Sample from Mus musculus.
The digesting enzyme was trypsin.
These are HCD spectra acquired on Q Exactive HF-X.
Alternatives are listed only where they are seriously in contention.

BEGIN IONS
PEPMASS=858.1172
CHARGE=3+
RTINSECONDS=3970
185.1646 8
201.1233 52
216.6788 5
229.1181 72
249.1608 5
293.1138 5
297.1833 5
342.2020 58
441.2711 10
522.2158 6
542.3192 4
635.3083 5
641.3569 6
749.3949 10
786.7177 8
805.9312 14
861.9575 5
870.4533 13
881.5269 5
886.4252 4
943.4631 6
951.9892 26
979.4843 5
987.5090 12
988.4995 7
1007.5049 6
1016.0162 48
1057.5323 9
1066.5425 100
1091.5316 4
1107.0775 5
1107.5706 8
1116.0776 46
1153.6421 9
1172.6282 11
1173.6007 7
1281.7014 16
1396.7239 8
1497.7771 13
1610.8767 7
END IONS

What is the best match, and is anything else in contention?
DLLVTGAYEITDQSGGAGGLRTHLK
Chance of being right: 0.99

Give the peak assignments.
  1066.5425 y21++
  229.1181 b2+
  342.2020 b3+
  201.1233 a2+
  1016.0162 y20++
  1116.0776 y22++
  951.9892 y18++
  1281.7014 y13+
  805.9312 y16++
  1497.7771 y15+
  870.4533 y17++
  987.5090 y19++
  1172.6282 y23++
  749.3949 y15++
  441.2711 b4+
  1153.6421 y12+
  1057.5323 y21-H2O++
  1396.7239 y14+
  1107.5706 y22-NH3++
  1610.8767 y16+
  1007.5049 y20-NH3++
  943.4631 y18-NH3++
  641.3569 y13++
  881.5269 y8+
  1107.0775 y22-H2O++
  293.1138 internal-YE
  542.3192 b5+

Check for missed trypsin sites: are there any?
1 missed: after R21.